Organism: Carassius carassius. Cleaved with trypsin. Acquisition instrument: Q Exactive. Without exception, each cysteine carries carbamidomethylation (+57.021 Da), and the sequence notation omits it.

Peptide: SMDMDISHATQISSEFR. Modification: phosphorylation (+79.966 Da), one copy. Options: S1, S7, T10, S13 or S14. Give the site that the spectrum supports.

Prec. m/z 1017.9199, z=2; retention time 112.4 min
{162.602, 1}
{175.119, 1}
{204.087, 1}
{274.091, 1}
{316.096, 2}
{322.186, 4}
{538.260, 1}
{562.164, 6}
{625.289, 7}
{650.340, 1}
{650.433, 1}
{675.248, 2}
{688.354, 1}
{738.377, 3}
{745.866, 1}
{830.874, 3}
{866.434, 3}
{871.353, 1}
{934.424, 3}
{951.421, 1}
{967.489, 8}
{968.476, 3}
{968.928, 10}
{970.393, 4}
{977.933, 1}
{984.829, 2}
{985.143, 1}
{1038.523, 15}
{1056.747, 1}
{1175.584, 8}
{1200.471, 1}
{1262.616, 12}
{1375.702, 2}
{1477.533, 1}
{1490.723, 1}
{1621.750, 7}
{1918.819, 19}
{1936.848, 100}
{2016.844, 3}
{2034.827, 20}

Judged by y16²⁺ at 934.424, y11 at 1262.616 and y14 at 1621.750, the fit is to S1 and not to S7. On the basis of y8 at 967.489, y9 at 1038.523 and y11 at 1262.616, the site that fits is S1, not T10. The observation of y8 at 967.489, y9 at 1038.523 and y11 at 1262.616 is consistent with S1 and inconsistent with S13. The modification is placed on S1, which gives S(+79.97)MDMDISHATQISSEFR.

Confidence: very strong, 99%
Identified fragments: 175.119 y1; 316.096 b3-H3PO4; 322.186 y2; 538.260 y4; 562.164 b5-H3PO4; 625.289 y5; 675.248 b6-H3PO4; 688.354 y12²⁺; 738.377 y6; 745.866 y13²⁺; 866.434 y7; 934.424 y16²⁺; 967.489 y8; 968.928 precursor-H3PO4²⁺; 970.393 b9-H3PO4; 1038.523 y9; 1175.584 y10; 1262.616 y11; 1375.702 y12; 1490.723 y13; 1621.750 y14; 2034.827 precursor